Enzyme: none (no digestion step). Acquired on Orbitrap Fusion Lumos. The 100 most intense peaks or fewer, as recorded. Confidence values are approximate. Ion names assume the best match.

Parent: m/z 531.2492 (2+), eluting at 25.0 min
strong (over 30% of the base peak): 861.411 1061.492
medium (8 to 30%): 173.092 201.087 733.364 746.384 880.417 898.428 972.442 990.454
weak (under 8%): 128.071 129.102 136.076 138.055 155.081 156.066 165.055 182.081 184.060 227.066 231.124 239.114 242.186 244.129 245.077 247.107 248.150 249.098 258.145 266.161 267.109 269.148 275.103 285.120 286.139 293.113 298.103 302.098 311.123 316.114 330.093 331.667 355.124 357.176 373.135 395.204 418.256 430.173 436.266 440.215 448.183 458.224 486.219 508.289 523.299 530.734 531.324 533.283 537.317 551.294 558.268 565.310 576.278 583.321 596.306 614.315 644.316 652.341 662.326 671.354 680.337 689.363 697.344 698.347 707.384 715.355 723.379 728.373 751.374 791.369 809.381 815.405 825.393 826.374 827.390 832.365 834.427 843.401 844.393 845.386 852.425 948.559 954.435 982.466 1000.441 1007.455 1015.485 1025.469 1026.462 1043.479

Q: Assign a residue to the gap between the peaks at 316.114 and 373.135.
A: The step is 57.021; glycine (G) has residue mass 57.021 and matches it.

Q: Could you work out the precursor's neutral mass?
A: 1060.484 Da, obtained as 2 × (m/z − 1.00728).

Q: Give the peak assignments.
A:
  182.081 y1
  311.123 y2
  448.183 y3
  576.278 y4
  689.363 y5
  746.384 y6
  861.411 y7
  990.454 y8
  201.087 b2
  316.114 b3
  373.135 b4
  486.219 b5
  614.315 b6
  751.374 b7
  880.417 b8
  293.113 y2-H2O
  430.173 y3-H2O
  558.268 y4-H2O
  671.354 y5-H2O
  728.373 y6-H2O
  843.401 y7-H2O
  972.442 y8-H2O
  298.103 b3-H2O
  355.124 b4-H2O
  596.306 b6-H2O
  733.364 b7-H2O
  173.092 a2
  458.224 a5
  723.379 a7
  852.425 a8
  1061.492 prec
  227.066 int(ED-H2O)
  239.114 int(HE-CO)
  242.186 int(LK)
  245.077 int(ED)
  249.098 int(HE-H2O)
  266.161 int(KH)
  267.109 int(HE)
  286.139 int(DGL)
  302.098 int(EDG)
  395.204 int(KHE)
  436.266 int(GLKH)
  508.289 int(LKHE)
  136.076 immonium Y

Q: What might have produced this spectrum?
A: AEDGLKHEY
ID confidence: firm

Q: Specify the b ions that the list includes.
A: b2, b3, b4, b5, b6, b7 and b8.

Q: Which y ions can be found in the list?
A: y1, y2, y3, y4, y5, y6, y7 and y8.